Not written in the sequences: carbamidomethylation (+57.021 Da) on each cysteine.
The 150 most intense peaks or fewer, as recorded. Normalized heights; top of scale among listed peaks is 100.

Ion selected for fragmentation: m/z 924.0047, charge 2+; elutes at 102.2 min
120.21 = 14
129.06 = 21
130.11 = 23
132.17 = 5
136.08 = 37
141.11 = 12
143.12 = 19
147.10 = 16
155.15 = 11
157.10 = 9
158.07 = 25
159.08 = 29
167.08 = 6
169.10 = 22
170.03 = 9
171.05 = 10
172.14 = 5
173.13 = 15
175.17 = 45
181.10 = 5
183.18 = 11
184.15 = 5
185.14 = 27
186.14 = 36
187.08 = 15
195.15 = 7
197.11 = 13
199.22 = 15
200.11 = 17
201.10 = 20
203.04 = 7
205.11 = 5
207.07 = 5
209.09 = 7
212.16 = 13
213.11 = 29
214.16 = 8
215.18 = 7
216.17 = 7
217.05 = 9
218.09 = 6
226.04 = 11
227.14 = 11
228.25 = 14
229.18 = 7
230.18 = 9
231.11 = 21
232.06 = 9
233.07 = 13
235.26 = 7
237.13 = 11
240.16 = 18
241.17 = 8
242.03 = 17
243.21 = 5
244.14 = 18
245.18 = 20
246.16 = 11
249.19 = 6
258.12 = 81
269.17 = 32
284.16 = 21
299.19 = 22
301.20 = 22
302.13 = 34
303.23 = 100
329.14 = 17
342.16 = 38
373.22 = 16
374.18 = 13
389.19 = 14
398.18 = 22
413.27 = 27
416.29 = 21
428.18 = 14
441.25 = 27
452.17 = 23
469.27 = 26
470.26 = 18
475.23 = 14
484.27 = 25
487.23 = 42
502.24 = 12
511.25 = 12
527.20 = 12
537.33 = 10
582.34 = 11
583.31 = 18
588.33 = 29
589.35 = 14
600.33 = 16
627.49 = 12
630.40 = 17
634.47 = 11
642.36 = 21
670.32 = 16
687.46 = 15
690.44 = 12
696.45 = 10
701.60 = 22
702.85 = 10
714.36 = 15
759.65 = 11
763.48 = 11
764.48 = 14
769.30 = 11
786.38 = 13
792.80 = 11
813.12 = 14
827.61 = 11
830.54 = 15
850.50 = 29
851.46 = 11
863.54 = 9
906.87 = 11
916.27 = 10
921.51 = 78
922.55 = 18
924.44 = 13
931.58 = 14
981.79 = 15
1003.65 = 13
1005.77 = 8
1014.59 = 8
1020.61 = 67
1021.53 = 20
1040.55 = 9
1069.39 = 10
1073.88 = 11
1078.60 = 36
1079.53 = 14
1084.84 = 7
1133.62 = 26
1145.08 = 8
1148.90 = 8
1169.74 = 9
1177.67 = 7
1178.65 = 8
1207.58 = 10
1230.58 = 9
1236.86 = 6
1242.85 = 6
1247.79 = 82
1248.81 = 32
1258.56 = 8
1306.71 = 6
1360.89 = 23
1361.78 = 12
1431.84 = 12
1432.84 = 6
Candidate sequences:
#1 NATEAINLVAYVLGDKR (0.99)
Elemental formula: C81H135N23O26
Cleavages seen: 13 of 16
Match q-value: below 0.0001
Taxon: Mycolicibacterium smegmatis
Measured neutral mass: 1845.995 Da
Order not shown by the fragments: N1-A2, T3-E4, G14-D15
Assignments: 136.08 Imm-Y, 157.10 y1-H2O, 158.07 a2 or y1-NH3, 169.10 b2-NH3, 175.17 y1, 186.14 b2, 269.17 b3-H2O, 303.23 y2, 398.18 b4-H2O, 416.29 b4, 469.27 b5-H2O, 475.23 y4, 487.23 b5, 582.34 b6-H2O, 583.31 b6-NH3, 588.33 y5, 589.35 y5 M+1, 600.33 b6, 687.46 y6, 696.45 b7-H2O, 714.36 b7, 850.50 y7, 851.46 y7 M+1, 921.51 y8, 922.55 y8 M+1, 1020.61 y9, 1021.53 y9 M+1, 1133.62 y10, 1247.79 y11, 1248.81 y11 M+1, 1360.89 y12, 1361.78 y12 M+1, 1431.84 y13, 1432.84 y13 M+1

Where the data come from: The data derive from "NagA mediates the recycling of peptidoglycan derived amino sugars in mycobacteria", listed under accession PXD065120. Organism(s): Mycolicibacterium smegmatis. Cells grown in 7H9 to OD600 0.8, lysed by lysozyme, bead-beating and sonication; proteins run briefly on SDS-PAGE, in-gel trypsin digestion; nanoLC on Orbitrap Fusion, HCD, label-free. Conditions of this sample: material: whole cells; medium: Middlebrook 7H9; time: mid-exponential phase (OD600 0.8); genotype: wild type. Digestion was done with trypsin. Data were collected on Orbitrap Fusion. The fragment scans are low resolution (about ±0.5 m/z).